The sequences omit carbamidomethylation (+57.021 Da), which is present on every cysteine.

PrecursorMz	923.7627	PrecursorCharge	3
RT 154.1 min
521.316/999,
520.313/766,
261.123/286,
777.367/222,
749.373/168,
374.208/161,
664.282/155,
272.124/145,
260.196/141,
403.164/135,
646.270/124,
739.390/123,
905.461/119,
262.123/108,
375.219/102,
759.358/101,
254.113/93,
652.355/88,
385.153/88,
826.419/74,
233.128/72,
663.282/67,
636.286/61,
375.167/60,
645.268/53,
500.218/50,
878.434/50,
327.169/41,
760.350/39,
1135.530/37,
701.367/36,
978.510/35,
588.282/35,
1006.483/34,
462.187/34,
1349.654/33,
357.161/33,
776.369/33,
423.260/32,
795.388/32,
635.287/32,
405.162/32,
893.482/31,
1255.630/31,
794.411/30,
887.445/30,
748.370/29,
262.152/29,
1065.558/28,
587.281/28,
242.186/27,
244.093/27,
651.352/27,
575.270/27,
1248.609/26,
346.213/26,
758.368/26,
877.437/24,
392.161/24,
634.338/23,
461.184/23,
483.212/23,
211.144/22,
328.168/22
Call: VFQDPMAGTCEALTIEENMALAMAR
Certainty: fairly confident
Modified residues: only the fixed ones
Elemental formula: C116H189N31O39S4
Share of listed intensity explained: 3%
Bonds covered: 6 of 24
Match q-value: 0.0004
Protein's organism: Cupriavidus metallidurans
Precursor neutral mass: 2768.266 Da
Order not shown by the fragments: V1-P5, M6-L13, N18-R25
Ions assigned: y10 at 1135.530; y9 at 1006.483; y12 at 1349.654; b5 at 587.281; y11 at 1248.609; y8 at 877.437

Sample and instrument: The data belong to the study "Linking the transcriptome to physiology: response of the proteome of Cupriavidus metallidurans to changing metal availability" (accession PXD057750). Material from Cupriavidus metallidurans CH34 was analysed. The sample: medium: Tris-buffered mineral salt medium with sodium gluconate. Digested with trypsin. These are HCD spectra acquired on Orbitrap Exploris 480.